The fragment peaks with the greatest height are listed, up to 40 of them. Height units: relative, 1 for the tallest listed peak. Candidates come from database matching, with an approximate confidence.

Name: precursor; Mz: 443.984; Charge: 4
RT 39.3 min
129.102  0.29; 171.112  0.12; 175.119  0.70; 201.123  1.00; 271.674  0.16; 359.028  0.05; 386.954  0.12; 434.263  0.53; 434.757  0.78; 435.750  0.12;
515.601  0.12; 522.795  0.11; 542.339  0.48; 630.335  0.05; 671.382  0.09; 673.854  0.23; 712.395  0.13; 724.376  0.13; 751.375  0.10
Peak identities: 175.119 is y1, 542.339 is y5, 271.674 is y5 2+, 671.382 is y6, 522.795 is y10 2+, 630.335 is y13 2+, 673.854 is y14 2+, 724.376 is y15 2+, 515.601 is y16 3+, 386.954 is y16 4+, 434.757 is y8-H2O 2+, 201.123 is a2
Peptide candidates: {"DLPTSGSASASKEPAAKR": 0.90}
Elemental formula: C73H125N23O28; Cleavages seen: 8 of 17; Protein match: DNA topoisomerase 1 (topA, Q88KZ9); Protein positions: 36-53; Protein's organism: Pseudomonas putida; Residues the ladder does not order: D1-L2, G6-A8, S9-K12, P14-K17

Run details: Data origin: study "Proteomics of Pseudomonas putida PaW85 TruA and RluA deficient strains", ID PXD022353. This one is from Pseudomonas putida KT2440. Conditions of this sample: strain: PaW85 (KT2440 isogenic); material: whole cells; genotype: truA deletion; medium: M9 glucose + casamino acids; time: mid-log phase. The peptides come from proteins digested with trypsin. Mass spectrometer used: LTQ Orbitrap XL.